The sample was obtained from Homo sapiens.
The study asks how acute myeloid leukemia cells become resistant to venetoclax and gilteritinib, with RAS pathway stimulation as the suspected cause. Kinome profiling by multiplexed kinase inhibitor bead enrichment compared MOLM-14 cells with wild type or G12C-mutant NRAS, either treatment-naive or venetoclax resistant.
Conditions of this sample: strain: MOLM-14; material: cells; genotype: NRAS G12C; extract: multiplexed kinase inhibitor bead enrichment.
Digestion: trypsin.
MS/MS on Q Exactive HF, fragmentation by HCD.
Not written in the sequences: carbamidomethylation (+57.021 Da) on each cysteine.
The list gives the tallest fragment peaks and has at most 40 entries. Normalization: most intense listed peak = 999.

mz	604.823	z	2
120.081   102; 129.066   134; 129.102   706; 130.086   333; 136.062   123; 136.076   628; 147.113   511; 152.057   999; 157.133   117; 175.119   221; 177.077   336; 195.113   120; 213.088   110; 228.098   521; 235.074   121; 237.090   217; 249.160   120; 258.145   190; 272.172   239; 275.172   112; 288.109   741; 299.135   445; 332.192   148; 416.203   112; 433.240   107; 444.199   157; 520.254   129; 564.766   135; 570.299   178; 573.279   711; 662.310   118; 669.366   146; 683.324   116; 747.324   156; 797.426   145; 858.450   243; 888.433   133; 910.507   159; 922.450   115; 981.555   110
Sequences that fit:
* [Acetyl]-GQALQVHAGSAK, probability 0.80
* other, probability 0.20
Explained peaks: y1-H2O 129.102, y1-NH3 130.086, y1 147.113, b2 228.098, b3 299.135, y5 433.240, y6 570.299, y7 669.366, y8 797.426, y9 910.507, y10 981.555